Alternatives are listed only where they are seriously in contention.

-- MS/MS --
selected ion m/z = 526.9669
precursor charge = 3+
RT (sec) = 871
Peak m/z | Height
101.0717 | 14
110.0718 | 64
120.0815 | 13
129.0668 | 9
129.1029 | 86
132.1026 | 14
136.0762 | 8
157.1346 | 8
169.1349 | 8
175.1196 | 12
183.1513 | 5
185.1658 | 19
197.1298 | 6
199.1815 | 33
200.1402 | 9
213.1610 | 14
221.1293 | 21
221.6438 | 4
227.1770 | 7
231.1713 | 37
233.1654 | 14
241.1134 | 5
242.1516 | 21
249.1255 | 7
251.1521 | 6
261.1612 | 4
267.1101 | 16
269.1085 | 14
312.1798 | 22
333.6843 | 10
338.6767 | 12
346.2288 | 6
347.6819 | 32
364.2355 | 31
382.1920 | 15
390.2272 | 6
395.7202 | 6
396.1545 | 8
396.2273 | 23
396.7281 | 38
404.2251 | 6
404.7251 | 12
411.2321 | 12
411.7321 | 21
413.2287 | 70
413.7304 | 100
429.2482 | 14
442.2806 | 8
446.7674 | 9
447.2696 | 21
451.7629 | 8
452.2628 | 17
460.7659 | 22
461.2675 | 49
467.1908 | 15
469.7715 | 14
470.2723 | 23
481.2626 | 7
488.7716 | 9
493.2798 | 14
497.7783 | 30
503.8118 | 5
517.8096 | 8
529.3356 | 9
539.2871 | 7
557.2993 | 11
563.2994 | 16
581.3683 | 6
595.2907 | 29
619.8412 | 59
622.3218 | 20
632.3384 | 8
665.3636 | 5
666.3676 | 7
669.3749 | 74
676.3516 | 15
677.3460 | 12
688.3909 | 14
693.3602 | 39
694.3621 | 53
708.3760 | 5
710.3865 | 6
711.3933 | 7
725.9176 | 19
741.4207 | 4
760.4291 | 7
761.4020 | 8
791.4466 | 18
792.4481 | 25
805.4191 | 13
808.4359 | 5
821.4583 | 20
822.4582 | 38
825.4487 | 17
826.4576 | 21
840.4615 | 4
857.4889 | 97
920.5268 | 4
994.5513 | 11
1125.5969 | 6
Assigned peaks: 175.12 [y1+ +R], 632.34 [y5+], 760.43 [y6+ +K], 857.49 [y7+ +P], 429.25 [y7++], 994.55 [y8+ +H], 497.78 [y8++], 1125.60 [y9+ +M], 563.30 [y9++], 619.84 [y10++ +L], 669.37 [y11++ +V], 725.92 [y12++ +I], 129.07 [b2+ +GA], 242.15 [b3+ +I], 840.46 [y7-NH3+], 488.77 [y8-H2O++], 101.07 [a2+], 382.19 [LMH internal], 481.26 [VLMH internal], 110.07 [immonium H]
Suggested sequence: GAIVLMHPKENTLR (99%)
Modified residues: none; Formula: C69H119N21O19S; Calculated mass: 1577.8712 Da; Mass error: +4.9 ppm; Cleavages seen: 9 of 13; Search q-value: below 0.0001; Taxon: Acididesulfobacillus acetoxydans; Neutral mass: 1577.879 Da
Probable second peptide in the scan: LLHEEAKVL, 2+, precursor 526.31. Ions: 132.10 [y1+], 227.18 [b2+], 231.17 [y2+], 364.24 [b3+], 493.28 [b4+], 622.32 [b5+], 688.39 [y6+], 693.36 [b6+], 821.46 [b7+], 825.45 [y7+], 920.53 [b8+]

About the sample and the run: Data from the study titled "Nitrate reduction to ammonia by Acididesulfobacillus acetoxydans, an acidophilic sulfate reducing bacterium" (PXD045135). Material from Acididesulfobacillus acetoxydans was analysed. Sample conditions: strain: DSM 29876; material: cells; medium: anoxic basal medium with glycerol and yeast extract; time: mid-exponential phase; treatment: sulfate as electron acceptor (20 mM sulfate). Enzyme: trypsin. Which instrument and fragmentation? Orbitrap Exploris 480 and HCD.